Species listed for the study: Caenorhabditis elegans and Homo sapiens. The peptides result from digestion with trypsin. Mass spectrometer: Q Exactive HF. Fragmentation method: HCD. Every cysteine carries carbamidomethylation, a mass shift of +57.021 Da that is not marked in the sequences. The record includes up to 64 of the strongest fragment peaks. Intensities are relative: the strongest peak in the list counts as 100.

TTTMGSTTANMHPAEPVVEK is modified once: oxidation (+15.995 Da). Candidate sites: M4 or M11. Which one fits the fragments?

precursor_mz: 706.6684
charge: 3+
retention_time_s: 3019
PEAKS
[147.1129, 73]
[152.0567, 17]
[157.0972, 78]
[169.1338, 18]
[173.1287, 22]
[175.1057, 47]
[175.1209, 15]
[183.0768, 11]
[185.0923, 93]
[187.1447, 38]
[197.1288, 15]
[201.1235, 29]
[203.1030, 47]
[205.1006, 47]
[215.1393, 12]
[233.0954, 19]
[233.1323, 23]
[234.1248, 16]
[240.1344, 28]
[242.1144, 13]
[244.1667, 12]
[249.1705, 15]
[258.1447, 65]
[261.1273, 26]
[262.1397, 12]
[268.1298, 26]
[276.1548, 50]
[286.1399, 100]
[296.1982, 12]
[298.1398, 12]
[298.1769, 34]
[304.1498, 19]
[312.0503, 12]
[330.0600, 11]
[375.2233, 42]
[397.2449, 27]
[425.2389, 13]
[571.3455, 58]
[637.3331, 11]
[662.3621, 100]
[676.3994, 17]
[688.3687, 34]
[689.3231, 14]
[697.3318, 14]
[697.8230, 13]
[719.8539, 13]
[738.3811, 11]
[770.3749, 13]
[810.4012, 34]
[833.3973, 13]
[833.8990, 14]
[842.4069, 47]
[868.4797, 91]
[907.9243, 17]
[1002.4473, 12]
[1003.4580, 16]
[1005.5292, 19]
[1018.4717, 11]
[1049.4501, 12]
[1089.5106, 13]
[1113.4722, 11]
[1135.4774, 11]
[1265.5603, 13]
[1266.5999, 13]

The modified site is M11, giving TTTMGSTTANM(ox)HPAEPVVEK. It is M11, and not M4, that fits y(13)++ at 719.8539, y(14)++ at 770.3749 and y(16)++ at 842.4069.

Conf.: 0.99
Peak annotations: y(1)+ at 147.1129; y(2)+ at 276.1548; y(3)+ at 375.2233; y(5)+ at 571.3455; y(8)+ at 868.4797; y(9)+ at 1005.5292; y(11)+ at 1266.5999; y(13)++ at 719.8539; y(14)++ at 770.3749; y(16)++ at 842.4069; y(17)++ at 907.9243; b(2)+ at 203.1030; b(3)+ at 304.1498; y(2)-H2O+ at 258.1447; y(14)-CH4SO++ at 738.3811; y(16)-CH4SO++ at 810.4012; y(16)-H2O++ at 833.3973; y(16)-NH3++ at 833.8990; b(2)-H2O+ at 185.0923; b(3)-H2O+ at 286.1399; b(11)-CH4SO+ at 1049.4501; a(2)+ at 175.1057; internal PV-CO at 169.1338; internal PV at 197.1288; internal TM-CO at 205.1006; internal TM at 233.0954; internal PVV at 296.1982; internal PAE at 298.1398; internal EPVV at 425.2389